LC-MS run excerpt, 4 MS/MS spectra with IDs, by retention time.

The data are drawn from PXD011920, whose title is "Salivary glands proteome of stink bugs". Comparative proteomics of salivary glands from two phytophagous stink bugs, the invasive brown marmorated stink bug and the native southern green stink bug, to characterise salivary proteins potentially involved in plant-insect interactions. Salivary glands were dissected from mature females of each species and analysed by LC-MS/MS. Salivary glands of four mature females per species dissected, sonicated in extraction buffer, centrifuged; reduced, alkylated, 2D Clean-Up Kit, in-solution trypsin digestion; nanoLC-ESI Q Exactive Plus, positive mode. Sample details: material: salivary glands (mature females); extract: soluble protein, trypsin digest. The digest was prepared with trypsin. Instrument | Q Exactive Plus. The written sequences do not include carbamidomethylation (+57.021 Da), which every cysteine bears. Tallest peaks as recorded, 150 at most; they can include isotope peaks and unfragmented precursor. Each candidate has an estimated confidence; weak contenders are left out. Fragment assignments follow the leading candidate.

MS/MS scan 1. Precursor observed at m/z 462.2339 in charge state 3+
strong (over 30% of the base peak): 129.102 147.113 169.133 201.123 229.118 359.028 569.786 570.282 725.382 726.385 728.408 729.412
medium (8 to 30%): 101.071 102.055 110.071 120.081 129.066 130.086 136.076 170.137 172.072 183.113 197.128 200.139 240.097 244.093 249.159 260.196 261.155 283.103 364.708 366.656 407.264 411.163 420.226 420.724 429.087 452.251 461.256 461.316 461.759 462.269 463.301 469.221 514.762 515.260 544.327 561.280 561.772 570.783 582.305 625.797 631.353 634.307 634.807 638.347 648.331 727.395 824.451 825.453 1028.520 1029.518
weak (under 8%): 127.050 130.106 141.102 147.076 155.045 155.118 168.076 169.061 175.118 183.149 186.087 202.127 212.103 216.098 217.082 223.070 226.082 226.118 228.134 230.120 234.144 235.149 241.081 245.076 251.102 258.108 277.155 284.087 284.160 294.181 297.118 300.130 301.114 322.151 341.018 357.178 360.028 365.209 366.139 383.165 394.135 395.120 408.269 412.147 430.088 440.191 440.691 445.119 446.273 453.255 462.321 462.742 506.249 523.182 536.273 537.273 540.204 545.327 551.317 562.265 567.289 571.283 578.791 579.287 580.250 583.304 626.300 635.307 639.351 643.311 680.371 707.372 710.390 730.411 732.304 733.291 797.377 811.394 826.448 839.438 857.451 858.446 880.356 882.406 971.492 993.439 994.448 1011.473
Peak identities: 201.123 is a2 | 728.408 is y6 | 147.113 is y1 | 129.102 is y1-H2O | 229.118 is b2 | 570.282 is y10-NH3²⁺ | 729.412 is y6 13C | 569.786 is y10-H2O²⁺ | 130.086 is y1-NH3 | 283.103 is int. GNE-H2O | 101.071 is immonium Q | 102.055 is immonium E | 570.783 is y10-NH3²⁺ 13C | 120.081 is immonium F | 260.196 is y2 | 364.708 is y6²⁺ | 634.307 is y11-H2O²⁺ | 1028.520 is y9 | 514.762 is y9²⁺ | 420.226 is y7-H2O²⁺ | 407.264 is y3 | 469.221 is int. PSHF | 110.071 is immonium H | 582.305 is int. PSHFL | 634.807 is y11-H2O²⁺ 13C | 1029.518 is y9 13C | 631.353 is y5 | 544.327 is y4 | 420.724 is y7-H2O²⁺ 13C | 515.260 is y9²⁺ 13C | 202.127 is a2 13C | 506.249 is y9-NH3²⁺ | 857.451 is y7 | 365.209 is y6²⁺ 13C | 730.411 is y6 13C2 | 839.438 is y7-H2O | 301.114 is int. GNE | 408.269 is y3 13C | 571.283 is y10-NH3²⁺ 13C2 | 230.120 is b2 13C | 578.791 is y10²⁺ | 635.307 is y11-H2O²⁺ 13C2 | 357.178 is b3 | 545.327 is y4 13C | 322.151 is int. PSH | 583.304 is int. PSHFL 13C | 130.106 is y1-H2O 13C | 300.130 is int. QGN | 971.492 is y8 | 858.446 is y7 13C | 643.311 is y11²⁺
Proposed sequence: VEQGNEPSHFLK
Posterior probability: 99%
Competing matches: none close
Chemical formula: C61H93N17O20 | Intensity explained: 47% | Stretches of unproven order: none
Likely interfering peptide: PVSSVGTFK (2+), giving 197.128 is b2 | 284.160 is b3 | 294.181 is y2 | 452.251 is y4 | 551.317 is y5 | 638.347 is y6 | 725.382 is y7 | 824.451 is y8

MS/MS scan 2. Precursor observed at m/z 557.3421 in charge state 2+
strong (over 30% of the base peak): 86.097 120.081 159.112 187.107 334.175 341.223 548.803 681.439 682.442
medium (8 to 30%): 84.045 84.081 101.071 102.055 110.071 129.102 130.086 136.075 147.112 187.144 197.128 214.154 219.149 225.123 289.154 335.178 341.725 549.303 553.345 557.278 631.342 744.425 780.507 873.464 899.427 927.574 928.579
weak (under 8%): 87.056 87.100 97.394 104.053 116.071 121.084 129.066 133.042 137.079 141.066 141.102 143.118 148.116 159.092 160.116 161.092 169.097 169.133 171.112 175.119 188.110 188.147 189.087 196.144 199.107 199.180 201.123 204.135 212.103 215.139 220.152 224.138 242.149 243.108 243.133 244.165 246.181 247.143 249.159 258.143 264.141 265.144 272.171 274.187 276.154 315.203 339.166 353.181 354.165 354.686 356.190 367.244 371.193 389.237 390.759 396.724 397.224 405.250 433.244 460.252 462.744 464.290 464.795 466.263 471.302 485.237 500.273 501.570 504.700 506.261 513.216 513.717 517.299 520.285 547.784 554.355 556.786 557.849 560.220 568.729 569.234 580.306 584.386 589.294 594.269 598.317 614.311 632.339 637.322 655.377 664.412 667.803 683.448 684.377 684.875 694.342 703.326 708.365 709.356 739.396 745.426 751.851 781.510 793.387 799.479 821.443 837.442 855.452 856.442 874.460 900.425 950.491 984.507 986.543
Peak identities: 681.439 is y6 | 120.081 is immonium F | 334.175 is b3 | 159.112 is a2 | 86.097 is immonium L/I | 187.107 is b2 | 682.442 is y6 13C | 341.223 is y6²⁺ | 197.128 is int. VP | 147.112 is y1 | 927.574 is y8 | 129.102 is y1-H2O | 219.149 is int. VF-CO | 84.081 is immonium K-NH3 | 780.507 is y7 | 928.579 is y8 13C | 130.086 is y1-NH3 | 341.725 is y6²⁺ 13C | 335.178 is b3 13C | 247.143 is int. VF | 781.510 is y7 13C | 367.244 is int. PLR | 464.290 is y8²⁺ | 121.084 is immonium F 13C | 405.250 is a4 | 683.448 is y6 13C2 | 390.759 is y7²⁺ | 664.412 is y6-NH3 | 188.110 is b2 13C | 433.244 is b4 | 201.123 is y2-NH3 | 584.386 is y5 | 799.479 is b7 | 220.152 is int. VF-CO 13C | 471.302 is y4 | 169.133 is int. VP-CO | 87.100 is immonium L/I 13C | 315.203 is y3 | 160.116 is a2 13C | 169.097 is b2-H2O | 464.795 is y8²⁺ 13C | 148.116 is y1 13C
Proposed sequence: SVFVPLRPAK
Posterior probability: 99%
Competing matches: none close
Chemical formula: C53H88N14O12 | Intensity explained: 53% | Stretches of unproven order: S1-V2, P8-A9

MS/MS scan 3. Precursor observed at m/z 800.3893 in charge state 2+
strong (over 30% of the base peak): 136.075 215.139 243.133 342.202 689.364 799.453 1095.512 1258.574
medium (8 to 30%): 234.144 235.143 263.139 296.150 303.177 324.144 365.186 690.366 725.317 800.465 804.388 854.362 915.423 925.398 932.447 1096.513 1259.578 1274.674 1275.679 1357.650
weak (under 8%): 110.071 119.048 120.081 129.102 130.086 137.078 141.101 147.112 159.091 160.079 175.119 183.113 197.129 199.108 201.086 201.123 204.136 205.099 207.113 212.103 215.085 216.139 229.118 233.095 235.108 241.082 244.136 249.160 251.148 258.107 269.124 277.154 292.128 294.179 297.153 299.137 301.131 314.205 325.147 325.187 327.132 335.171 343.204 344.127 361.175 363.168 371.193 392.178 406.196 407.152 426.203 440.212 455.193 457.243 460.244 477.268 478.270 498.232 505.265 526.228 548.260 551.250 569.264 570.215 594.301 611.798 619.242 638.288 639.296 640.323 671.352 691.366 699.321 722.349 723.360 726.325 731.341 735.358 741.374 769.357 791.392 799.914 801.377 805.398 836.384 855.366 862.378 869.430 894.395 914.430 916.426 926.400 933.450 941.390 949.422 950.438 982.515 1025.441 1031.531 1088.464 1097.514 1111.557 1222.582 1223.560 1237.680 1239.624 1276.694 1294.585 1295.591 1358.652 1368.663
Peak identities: 243.133 is b2 | 689.364 is y6 | 136.075 is immonium Y | 1095.512 is y9 | 342.202 is b3 | 1258.574 is y10 | 215.139 is a2 | 804.388 is y7 | 932.447 is y8 | 1259.578 is y10 13C | 1096.513 is y9 13C | 915.423 is y8-NH3 | 690.366 is y6 13C | 235.143 is int. VY-CO | 1357.650 is y11 | 234.144 is y2 | 263.139 is int. VY | 365.186 is y3 | 299.137 is int. YY-CO | 933.450 is y8 13C | 244.136 is b2 13C | 129.102 is y1-H2O | 327.132 is int. YY | 147.112 is y1 | 478.270 is y4 | 1358.652 is y11 13C | 505.265 is b4 | 548.260 is y9²⁺ | 805.398 is y7 13C | 477.268 is a4 | 325.187 is int. PNL | 212.103 is int. PN | 407.152 is int. YQD | 440.212 is int. DPNL | 343.204 is b3 13C | 292.128 is int. YQ | 455.193 is int. YYQ | 914.430 is y8-H2O | 392.178 is int. EVY | 916.426 is y8-NH3 13C | 426.203 is int. VYY | 894.395 is b7-NH3 | 1097.514 is y9 13C2 | 201.123 is int. EV-CO | 130.086 is y1-NH3 | 691.366 is y6 13C2 | 229.118 is int. EV | 570.215 is int. YYQD | 671.352 is y6-H2O | 314.205 is a3 | 137.078 is immonium Y 13C
Proposed sequence: LEVYYQDPNLMSK
Posterior probability: 99%
Competing matches: none close
Chemical formula: C72H110N16O23S | Intensity explained: 64% | Stretches of unproven order: L1-E2, P8-N9
Likely interfering peptide: MTEQELQFHYFK (2+), giving 233.095 is b2 | 294.179 is y2 | 457.243 is y3 | 594.301 is y4 | 619.242 is b5 | 741.374 is y5 | 869.430 is y6 | 982.515 is y7 | 1111.557 is y8 | 1368.663 is y10

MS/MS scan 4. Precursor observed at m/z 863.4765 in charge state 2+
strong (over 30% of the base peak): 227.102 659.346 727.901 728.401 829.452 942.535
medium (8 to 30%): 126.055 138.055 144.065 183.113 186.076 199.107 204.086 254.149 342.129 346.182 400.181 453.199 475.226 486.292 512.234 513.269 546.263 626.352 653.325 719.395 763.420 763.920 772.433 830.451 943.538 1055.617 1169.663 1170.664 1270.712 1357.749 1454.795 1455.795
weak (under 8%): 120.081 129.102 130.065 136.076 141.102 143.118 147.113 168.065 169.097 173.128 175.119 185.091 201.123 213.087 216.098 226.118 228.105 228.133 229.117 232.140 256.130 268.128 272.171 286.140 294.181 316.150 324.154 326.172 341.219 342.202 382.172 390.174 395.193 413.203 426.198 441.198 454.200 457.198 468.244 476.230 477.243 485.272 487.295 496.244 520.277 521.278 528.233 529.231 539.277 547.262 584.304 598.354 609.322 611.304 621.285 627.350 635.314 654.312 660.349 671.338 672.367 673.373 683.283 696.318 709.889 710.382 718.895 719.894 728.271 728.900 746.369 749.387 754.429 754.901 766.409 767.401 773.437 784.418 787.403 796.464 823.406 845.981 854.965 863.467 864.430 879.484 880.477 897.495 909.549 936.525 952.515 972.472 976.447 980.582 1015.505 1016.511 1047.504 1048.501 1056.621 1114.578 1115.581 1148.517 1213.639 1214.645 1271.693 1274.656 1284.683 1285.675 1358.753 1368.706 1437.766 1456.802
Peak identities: 829.452 is y8 | 942.535 is y9 | 727.901 is y14²⁺ | 728.401 is y14²⁺ 13C | 659.346 is y6 | 546.263 is y5 | 830.451 is y8 13C | 1454.795 is y14 | 763.420 is y15²⁺ | 1169.663 is y11 | 943.538 is y9 13C | 1055.617 is y10 | 513.269 is int. PSTNL | 772.433 is y7 | 183.113 is b2-H2O | 1357.749 is y13 | 475.226 is y4 | 763.920 is y15²⁺ 13C | 1455.795 is y14 13C | 254.149 is b3-H2O | 346.182 is y3 | 1270.712 is y12 | 626.352 is int. PSTNLL | 1170.664 is y11 13C | 719.395 is y14-NH3²⁺ | 653.325 is b7-H2O | 400.181 is int. PSTN | 660.349 is y6 13C | 1056.621 is y10 13C | 185.091 is int. PS | 728.900 is y14²⁺ 13C2 | 1358.753 is y13 13C | 169.097 is int. AP | 232.140 is y2 | 654.312 is b7-NH3 | 201.123 is b2 | 141.102 is int. AP-CO | 766.409 is b8-H2O | 268.128 is int. PST-H2O | 547.262 is y5 13C | 718.895 is y14-H2O²⁺ | 529.231 is y5-NH3 | 719.894 is y14-NH3²⁺ 13C | 627.350 is int. PSTNLL 13C | 784.418 is b8 | 175.119 is y1 | 286.140 is int. PST | 773.437 is y7 13C | 754.901 is y15-NH3²⁺ | 173.128 is a2 | 1456.802 is y14 13C2 | 341.219 is int. NLL | 539.277 is b6-H2O | 854.965 is p-NH3²⁺ | 1437.766 is y14-NH3 | 671.338 is b7 | 216.098 is int. TN | 476.230 is y4 13C | 897.495 is b9 | 256.130 is int. SAP | 228.133 is int. NL
Proposed sequence: LSAPSTNLLGLLAENGR
Posterior probability: 99%
Competing matches: none close
Chemical formula: C74H128N22O25 | Intensity explained: 66% | Stretches of unproven order: L1-S2